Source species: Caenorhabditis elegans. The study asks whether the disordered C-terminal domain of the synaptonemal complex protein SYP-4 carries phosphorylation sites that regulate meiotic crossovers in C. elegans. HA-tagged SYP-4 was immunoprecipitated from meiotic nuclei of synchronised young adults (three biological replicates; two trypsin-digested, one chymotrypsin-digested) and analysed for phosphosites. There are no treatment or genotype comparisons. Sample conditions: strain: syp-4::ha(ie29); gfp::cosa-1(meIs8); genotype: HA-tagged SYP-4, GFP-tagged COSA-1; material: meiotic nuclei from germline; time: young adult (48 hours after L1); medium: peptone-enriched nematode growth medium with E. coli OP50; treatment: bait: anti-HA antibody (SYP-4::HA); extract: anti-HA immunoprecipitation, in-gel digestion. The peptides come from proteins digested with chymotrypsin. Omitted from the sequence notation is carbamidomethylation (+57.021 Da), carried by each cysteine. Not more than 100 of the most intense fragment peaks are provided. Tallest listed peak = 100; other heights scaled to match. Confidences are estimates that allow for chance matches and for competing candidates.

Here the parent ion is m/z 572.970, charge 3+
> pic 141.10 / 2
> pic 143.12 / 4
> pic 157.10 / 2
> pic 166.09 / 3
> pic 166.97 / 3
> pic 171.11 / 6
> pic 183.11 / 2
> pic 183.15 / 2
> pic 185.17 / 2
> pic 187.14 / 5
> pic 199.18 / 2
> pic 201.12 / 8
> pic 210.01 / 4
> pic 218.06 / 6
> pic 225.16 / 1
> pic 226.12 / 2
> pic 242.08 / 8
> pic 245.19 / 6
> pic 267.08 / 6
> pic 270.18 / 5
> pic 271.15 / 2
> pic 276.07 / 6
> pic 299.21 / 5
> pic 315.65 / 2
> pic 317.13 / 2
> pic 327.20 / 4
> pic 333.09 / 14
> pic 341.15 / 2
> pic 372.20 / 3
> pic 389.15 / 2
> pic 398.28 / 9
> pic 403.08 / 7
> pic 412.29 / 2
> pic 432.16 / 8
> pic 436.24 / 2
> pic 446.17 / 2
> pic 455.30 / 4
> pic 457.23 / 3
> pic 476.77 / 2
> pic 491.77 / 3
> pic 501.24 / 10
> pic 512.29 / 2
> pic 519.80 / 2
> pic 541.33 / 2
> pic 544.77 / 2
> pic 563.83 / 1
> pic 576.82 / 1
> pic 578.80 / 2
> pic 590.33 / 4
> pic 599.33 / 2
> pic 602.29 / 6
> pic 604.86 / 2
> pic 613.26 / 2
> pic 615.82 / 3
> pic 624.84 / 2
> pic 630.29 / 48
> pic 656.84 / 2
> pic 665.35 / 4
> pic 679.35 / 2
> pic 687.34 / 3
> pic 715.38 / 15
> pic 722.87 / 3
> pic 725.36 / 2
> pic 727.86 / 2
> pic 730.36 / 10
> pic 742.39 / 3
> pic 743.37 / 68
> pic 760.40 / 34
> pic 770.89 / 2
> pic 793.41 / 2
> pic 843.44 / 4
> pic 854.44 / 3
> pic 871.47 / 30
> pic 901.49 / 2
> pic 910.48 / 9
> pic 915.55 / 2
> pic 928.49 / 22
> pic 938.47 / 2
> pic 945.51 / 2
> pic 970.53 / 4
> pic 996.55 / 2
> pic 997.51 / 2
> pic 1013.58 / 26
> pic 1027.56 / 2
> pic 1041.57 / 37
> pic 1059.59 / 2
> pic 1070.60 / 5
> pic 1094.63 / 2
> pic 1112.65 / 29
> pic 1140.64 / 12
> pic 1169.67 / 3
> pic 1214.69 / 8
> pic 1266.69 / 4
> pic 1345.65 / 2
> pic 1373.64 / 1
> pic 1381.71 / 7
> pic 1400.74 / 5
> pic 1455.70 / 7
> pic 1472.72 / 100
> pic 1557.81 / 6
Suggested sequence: RNTEEIKGLVGCDLL
Chance of being right: 0.99
Mods: only the fixed ones; Explained intensity: 72%; Backbone bonds with an ion: 13 of 14; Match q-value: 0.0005; Protein's organism: Caenorhabditis elegans; Observed mass: 1715.888 Da; Order not shown by the fragments: R1-N2
Marked peaks:
ion	m/z
y2	245.19
b2	271.15
b3	372.20
b4	501.24
b5	630.29
b5^2	315.65
b6	743.37
b7	871.47
b7^2	436.24
b8	928.49
b9	1041.57
b10	1140.64
b11^2	599.33
b12^2	679.35
b13	1472.72
b14^2	793.41
y10-NH3	1070.60
b5-NH3	613.26
b6-H2O	725.36
b7-NH3	854.44
b8-H2O	910.48
b9-H2O^2	512.29
b11-H2O^2	590.33
b13-NH3	1455.70
b13-H2O^2	727.86
a5	602.29
a6	715.38
a9	1013.58
a10	1112.65
internal-GL-CO	143.12
internal-VG	157.10
internal-GL	171.11
internal-GC	218.06
internal-GLV	270.18
internal-CD	276.07
internal-IKG	299.21
internal-VGC	317.13
internal-GLVG	327.20
internal-GCD	333.09
internal-CDL	389.15
internal-KGLV	398.28
internal-IKGL	412.29
internal-VGCD	432.16
internal-GCDL	446.17